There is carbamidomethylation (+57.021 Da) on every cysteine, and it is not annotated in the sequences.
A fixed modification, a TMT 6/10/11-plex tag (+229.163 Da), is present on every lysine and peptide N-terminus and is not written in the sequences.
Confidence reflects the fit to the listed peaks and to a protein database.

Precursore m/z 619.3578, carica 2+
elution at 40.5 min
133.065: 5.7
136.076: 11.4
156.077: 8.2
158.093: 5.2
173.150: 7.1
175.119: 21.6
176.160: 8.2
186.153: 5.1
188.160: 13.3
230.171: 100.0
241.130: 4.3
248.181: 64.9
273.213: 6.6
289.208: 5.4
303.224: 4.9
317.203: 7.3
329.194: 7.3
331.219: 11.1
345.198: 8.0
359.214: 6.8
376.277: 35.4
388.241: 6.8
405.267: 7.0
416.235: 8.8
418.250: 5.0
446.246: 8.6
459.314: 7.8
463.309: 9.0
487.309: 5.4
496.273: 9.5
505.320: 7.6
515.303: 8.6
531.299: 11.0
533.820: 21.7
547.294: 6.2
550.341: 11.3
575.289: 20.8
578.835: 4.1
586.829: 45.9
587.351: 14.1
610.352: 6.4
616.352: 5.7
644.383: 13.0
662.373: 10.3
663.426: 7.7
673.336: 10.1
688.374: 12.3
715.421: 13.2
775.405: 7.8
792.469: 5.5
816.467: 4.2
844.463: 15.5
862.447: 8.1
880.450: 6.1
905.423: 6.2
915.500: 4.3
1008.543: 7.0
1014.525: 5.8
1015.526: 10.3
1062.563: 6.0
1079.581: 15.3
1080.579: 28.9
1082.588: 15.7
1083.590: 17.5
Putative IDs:
  SEELSSK	secure, 99%
Modified residues: only the fixed ones
Molecular formula: C47[13C]8H94N10[15N]2O19
Calculated monoisotopic mass: 1236.6967 Da
Mass error: +3.5 ppm
Matched intensity: 31%
Cleavages seen: 6 of 6
Protein: Liprin-alpha 4 (Ppfia4, B8QI36)
Location: 273-279
Organism: Mus musculus
Measured neutral mass: 1236.701 Da
Fragment assignments:
133.065: 5.7 = n/a
136.076: 11.4 = n/a
156.077: 8.2 = n/a
158.093: 5.2 = n/a
173.150: 7.1 = n/a
175.119: 21.6 = n/a
176.160: 8.2 = n/a
186.153: 5.1 = n/a
188.160: 13.3 = n/a
230.171: 100.0 = intact tag
241.130: 4.3 = n/a
248.181: 64.9 = n/a
273.213: 6.6 = n/a
289.208: 5.4 = a(1)
303.224: 4.9 = n/a
317.203: 7.3 = b(1)
329.194: 7.3 = n/a
331.219: 11.1 = n/a
345.198: 8.0 = n/a
359.214: 6.8 = n/a
376.277: 35.4 = y(1)
388.241: 6.8 = n/a
405.267: 7.0 = n/a
416.235: 8.8 = n/a
418.250: 5.0 = a(2)
446.246: 8.6 = b(2)
459.314: 7.8 = n/a
463.309: 9.0 = y(2)
487.309: 5.4 = n/a
496.273: 9.5 = n/a
505.320: 7.6 = n/a
515.303: 8.6 = n/a
531.299: 11.0 = n/a
533.820: 21.7 = n/a
547.294: 6.2 = a(3)
550.341: 11.3 = y(3)
575.289: 20.8 = b(3)
578.835: 4.1 = n/a
586.829: 45.9 = n/a
587.351: 14.1 = n/a
610.352: 6.4 = precursor-H2O^2+
616.352: 5.7 = n/a
644.383: 13.0 = n/a
662.373: 10.3 = n/a
663.426: 7.7 = y(4)
673.336: 10.1 = n/a
688.374: 12.3 = b(4)
715.421: 13.2 = n/a
775.405: 7.8 = b(5)
792.469: 5.5 = y(5)
816.467: 4.2 = n/a
844.463: 15.5 = n/a
862.447: 8.1 = n/a
880.450: 6.1 = n/a
905.423: 6.2 = n/a
915.500: 4.3 = n/a
1008.543: 7.0 = n/a
1014.525: 5.8 = n/a
1015.526: 10.3 = n/a
1062.563: 6.0 = n/a
1079.581: 15.3 = n/a
1080.579: 28.9 = n/a
1082.588: 15.7 = n/a
1083.590: 17.5 = n/a

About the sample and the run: Sampled organism(s): Mus musculus. Sample details: material: spinal cord, Triton X-100 insoluble fraction; extract: 0.5% Triton X-100 insoluble fraction. Protein digestion was performed with trypsin. Mass spectrometer used: Orbitrap Fusion Lumos.